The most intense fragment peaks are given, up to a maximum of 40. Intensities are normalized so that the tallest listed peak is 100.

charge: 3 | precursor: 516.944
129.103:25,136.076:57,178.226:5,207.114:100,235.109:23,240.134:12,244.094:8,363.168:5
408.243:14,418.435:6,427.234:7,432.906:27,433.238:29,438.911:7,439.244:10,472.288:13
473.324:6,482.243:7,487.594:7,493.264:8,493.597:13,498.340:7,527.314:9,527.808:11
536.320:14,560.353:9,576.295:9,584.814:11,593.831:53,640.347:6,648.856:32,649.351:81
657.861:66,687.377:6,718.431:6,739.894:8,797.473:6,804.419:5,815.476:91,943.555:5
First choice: AYQDQKPGTSGLRK - confident, 99%
Elemental formula: C66H109N21O22; Calculated mass: 1547.8056 Da; Bond coverage: 9 of 13; Order taken from the database: G8-T9, G11-K14
Ion assignments: y1-H2O = 129.103 | immonium Y = 136.076 | a2 = 207.114 | b2 = 235.109 | int(QD) = 244.094 | b3 = 363.168 | y8 2+ = 408.243 | y12 3+ = 438.911 | y12 3+ M+1 = 439.244 | y9 2+ = 472.288 | y4 = 473.324 | y13 3+ = 493.264 | y13 3+ M+1 = 493.597 | y10-H2O 2+ = 527.314 | y10-NH3 2+ = 527.808 | y10 2+ = 536.320 | y5 = 560.353 | y11 2+ = 593.831 | y12-H2O 2+ = 648.856 | y12-NH3 2+ = 649.351 | y12 2+ = 657.861 | y7 = 718.431 | y8-H2O = 797.473 | y8 = 815.476

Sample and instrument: Digestion was done with trypsin. The instrument was Orbitrap Fusion Lumos, and the fragmentation method was HCD.